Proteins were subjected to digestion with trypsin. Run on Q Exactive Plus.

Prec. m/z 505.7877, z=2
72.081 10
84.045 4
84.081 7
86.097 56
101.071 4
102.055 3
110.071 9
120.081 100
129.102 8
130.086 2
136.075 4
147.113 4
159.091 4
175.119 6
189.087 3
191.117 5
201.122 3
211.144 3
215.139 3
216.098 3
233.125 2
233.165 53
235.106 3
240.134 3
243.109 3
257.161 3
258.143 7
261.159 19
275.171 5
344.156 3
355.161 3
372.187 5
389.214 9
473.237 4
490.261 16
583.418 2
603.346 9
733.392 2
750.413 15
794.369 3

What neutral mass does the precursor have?
That works out to 1009.561 Da: (m/z − 1.00728) × 2.

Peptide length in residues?
8 amino acid residues.

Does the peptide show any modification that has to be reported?
No, nothing to report.

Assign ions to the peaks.
y1 147.113
y2 275.171
y3 389.214
y4 490.261
y5 603.346
y6 750.413
b2 261.159
y1-H2O 129.102
y1-NH3 130.086
y2-H2O 257.161
y2-NH3 258.143
y3-NH3 372.187
y4-NH3 473.237
y6-NH3 733.392
a2 233.165
internal-LT 215.139
internal-TN 216.098
internal-NQ 243.109
internal-TNQ 344.156
imm. Q-NH3 84.045
imm. K-NH3 84.081
imm. L/I 86.097
imm. Q 101.071
imm. F 120.081

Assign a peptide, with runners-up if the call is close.
FLFLTNQK (confidence 99%)

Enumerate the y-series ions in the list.
y1, y2, y3, y4, y5 and y6.

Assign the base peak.
m/z 120.081 is labelled imm. F, which refers to the immonium ion of phenylalanine.

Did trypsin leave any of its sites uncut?
None were missed.

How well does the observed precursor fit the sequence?
Theory gives m/z 505.7871; the error is then +1.2 ppm.